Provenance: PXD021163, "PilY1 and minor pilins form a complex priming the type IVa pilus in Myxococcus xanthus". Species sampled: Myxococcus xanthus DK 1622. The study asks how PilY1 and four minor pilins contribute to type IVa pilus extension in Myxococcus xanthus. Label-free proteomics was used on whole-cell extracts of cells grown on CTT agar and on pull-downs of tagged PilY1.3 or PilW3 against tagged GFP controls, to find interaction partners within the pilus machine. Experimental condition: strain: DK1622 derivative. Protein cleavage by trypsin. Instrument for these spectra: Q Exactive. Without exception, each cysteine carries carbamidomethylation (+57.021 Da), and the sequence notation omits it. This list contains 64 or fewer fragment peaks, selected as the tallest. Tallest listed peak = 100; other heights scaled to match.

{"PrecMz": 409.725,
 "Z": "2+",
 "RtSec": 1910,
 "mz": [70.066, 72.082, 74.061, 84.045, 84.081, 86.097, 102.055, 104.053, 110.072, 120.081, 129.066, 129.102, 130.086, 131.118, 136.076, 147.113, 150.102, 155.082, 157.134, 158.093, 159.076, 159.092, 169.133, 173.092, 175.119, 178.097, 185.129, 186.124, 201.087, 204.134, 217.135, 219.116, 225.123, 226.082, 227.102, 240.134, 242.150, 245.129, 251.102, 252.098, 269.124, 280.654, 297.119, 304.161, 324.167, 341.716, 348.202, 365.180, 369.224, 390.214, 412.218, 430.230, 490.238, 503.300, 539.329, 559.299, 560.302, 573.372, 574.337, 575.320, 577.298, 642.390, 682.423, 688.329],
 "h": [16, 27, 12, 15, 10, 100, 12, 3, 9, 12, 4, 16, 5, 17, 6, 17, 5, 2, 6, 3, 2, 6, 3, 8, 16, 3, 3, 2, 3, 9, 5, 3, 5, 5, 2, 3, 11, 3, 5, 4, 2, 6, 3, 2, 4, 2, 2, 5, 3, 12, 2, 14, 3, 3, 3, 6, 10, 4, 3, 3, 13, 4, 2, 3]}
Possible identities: {"LQFPEGK": "very strong, 99%"}
Modified residues: none
Chemical formula: C38H59N9O11
Explained intensity: 53%
Bond coverage: 4 of 6
Protein: PUA domain-containing protein (MXAN_3282, Q1D792)
Location: 387-393
Precursor neutral mass: 817.435 Da
Peak assignments: imm. L/I 86.097, y1 147.113, imm. P 70.066, y1-H2O 129.102, imm. E-H2O 84.045, y4 430.230, y5 577.298, imm. E 102.055, imm. F 120.081, b2 242.150, imm. K-NH3 84.081, y2 204.134, b2-NH3 225.123, internal FP-CO 217.135, y1-NH3 130.086, y6-NH3 688.329, internal FP 245.129, y2-H2O 186.124, y4-H2O 412.218, internal PE 227.102